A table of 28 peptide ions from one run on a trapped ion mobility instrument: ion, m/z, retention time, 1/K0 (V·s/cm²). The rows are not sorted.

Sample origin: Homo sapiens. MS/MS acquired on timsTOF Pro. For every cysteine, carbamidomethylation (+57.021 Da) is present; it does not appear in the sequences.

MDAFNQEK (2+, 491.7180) RT 24.0 min; 1/K0 = 0.815
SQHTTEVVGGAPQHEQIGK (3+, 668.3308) RT 24.9 min; 1/K0 = 0.875
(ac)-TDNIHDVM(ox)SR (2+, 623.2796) RT 33.1 min; 1/K0 = 0.912
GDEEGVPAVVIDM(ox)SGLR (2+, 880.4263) RT 65.8 min; 1/K0 = 1.089
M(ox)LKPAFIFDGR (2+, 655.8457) RT 54.6 min; 1/K0 = 0.962
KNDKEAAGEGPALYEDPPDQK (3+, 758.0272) RT 31.4 min; 1/K0 = 0.882
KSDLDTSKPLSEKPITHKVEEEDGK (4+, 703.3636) RT 28.5 min; 1/K0 = 0.926
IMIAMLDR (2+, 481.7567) RT 59.8 min; 1/K0 = 0.835
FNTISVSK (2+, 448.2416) RT 32.5 min; 1/K0 = 0.786
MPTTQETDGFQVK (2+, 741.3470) RT 42.3 min; 1/K0 = 1.015
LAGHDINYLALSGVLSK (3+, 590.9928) RT 71.6 min; 1/K0 = 0.886
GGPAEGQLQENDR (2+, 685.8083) RT 23.1 min; 1/K0 = 0.960
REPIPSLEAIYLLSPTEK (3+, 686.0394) RT 83.6 min; 1/K0 = 0.856
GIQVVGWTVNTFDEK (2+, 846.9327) RT 76.2 min; 1/K0 = 1.079
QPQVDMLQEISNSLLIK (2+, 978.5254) RT 100.0 min; 1/K0 = 1.164
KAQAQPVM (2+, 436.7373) RT 17.0 min; 1/K0 = 0.770
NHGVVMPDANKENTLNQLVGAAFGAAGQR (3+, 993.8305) RT 76.3 min; 1/K0 = 1.058
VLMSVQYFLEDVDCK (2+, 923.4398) RT 91.2 min; 1/K0 = 1.130
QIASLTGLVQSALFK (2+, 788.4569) RT 94.4 min; 1/K0 = 1.057
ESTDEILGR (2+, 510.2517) RT 34.8 min; 1/K0 = 0.834
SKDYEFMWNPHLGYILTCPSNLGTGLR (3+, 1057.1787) RT 86.8 min; 1/K0 = 1.083
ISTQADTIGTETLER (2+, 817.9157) RT 46.5 min; 1/K0 = 1.054
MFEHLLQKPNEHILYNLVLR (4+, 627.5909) RT 76.4 min; 1/K0 = 0.941
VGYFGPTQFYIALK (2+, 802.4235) RT 86.0 min; 1/K0 = 1.065
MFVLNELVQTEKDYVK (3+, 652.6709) RT 81.3 min; 1/K0 = 0.922
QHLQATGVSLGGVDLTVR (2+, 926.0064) RT 60.2 min; 1/K0 = 1.100
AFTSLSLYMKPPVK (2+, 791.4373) RT 64.2 min; 1/K0 = 1.117
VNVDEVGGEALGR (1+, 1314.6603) RT 45.8 min; 1/K0 = 1.120